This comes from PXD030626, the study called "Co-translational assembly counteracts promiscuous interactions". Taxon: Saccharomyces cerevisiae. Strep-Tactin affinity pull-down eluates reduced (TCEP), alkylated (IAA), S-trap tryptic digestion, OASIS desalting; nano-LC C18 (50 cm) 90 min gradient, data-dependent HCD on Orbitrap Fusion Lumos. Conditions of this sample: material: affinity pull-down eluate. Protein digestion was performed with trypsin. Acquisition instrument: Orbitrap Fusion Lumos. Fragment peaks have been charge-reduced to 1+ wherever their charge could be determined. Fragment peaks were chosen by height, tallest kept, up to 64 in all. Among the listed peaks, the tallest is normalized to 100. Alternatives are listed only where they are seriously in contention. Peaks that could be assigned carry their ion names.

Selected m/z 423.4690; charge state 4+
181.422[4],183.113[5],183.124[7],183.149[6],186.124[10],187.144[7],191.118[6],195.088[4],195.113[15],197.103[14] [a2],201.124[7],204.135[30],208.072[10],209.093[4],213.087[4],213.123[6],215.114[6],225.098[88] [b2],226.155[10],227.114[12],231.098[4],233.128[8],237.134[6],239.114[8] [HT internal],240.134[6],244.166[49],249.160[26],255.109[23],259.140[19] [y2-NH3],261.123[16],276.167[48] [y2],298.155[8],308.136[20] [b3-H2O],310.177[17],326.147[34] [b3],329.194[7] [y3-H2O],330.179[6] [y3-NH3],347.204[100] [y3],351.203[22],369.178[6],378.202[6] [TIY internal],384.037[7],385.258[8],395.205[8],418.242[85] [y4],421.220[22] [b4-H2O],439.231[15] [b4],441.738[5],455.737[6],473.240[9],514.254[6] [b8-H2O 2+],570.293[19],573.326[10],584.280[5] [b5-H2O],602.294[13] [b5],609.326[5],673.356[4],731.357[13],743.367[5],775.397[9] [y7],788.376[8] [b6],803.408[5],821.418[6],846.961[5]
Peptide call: SHTIYWKEEVAATR (prob. 0.99)
Theoretical neutral mass: 1689.8475 Da; Matched intensity: 53%; Bonds covered: 9 of 13; Organism: Saccharomyces cerevisiae; Measured neutral mass: 1689.847 Da; Order not shown by the fragments: S1-H2, E8-V10, T13-R14